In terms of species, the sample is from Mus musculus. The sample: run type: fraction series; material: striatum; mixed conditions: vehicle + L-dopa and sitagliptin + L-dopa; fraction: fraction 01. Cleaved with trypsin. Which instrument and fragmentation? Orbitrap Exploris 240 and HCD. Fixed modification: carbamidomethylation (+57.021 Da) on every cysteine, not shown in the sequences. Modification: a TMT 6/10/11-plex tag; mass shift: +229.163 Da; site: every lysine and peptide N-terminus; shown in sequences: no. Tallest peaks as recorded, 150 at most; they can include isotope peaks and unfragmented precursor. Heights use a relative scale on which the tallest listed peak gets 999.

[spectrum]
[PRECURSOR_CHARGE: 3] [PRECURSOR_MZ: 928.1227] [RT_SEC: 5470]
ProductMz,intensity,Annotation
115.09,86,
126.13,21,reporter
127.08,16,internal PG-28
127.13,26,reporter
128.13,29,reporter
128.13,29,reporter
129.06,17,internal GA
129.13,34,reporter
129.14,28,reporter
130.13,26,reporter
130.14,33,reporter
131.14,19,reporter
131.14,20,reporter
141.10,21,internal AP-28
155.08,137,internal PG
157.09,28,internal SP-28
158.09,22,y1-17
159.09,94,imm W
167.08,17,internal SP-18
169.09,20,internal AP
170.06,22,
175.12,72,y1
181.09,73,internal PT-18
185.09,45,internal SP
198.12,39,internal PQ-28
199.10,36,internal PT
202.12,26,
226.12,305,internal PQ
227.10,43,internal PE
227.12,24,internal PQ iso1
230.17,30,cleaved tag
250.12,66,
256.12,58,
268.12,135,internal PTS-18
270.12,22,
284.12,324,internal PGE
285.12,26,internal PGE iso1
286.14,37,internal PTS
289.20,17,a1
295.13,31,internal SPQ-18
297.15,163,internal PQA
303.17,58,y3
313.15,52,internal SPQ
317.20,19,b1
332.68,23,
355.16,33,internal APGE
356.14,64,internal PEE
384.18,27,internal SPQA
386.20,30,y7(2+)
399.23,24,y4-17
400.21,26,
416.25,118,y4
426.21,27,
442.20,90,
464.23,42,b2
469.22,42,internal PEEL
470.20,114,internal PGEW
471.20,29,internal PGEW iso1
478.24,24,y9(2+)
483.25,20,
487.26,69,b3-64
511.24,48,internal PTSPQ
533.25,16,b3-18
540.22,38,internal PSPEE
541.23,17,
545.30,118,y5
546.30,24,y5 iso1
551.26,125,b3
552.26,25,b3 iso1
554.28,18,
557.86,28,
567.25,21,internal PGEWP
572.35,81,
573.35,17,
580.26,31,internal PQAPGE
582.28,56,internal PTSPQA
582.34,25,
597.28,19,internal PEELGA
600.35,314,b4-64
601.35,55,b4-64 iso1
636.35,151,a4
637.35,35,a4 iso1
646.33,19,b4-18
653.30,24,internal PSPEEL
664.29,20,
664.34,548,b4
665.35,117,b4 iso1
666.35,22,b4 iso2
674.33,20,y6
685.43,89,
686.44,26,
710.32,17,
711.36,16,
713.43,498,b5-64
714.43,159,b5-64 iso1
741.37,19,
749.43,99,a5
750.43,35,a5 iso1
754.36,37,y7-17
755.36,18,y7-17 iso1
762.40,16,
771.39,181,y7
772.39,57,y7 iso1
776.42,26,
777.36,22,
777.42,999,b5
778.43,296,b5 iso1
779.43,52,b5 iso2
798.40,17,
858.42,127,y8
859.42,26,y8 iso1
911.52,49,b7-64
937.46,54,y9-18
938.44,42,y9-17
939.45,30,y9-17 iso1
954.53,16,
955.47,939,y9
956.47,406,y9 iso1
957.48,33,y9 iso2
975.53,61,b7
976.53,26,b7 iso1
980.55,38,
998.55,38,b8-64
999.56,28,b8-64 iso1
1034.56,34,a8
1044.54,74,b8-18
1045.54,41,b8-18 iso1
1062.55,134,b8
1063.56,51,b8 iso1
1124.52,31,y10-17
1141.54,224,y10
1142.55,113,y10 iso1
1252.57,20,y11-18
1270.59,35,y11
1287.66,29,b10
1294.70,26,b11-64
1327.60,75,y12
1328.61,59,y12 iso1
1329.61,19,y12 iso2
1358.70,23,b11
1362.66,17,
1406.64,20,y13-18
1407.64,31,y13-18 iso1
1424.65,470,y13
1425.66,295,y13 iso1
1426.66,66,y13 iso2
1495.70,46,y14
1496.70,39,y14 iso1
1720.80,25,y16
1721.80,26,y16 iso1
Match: SM(+15.99)SLIPTSPQAPGEWPSPEELGAR
P(correct): 99%
Mods: oxidation on M2
Theoretical neutral mass: 2781.3846 Da
Bonds covered: 20 of 23
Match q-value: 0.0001
Residues whose order the peaks leave open: P6-T7, P9-Q10, G22-A23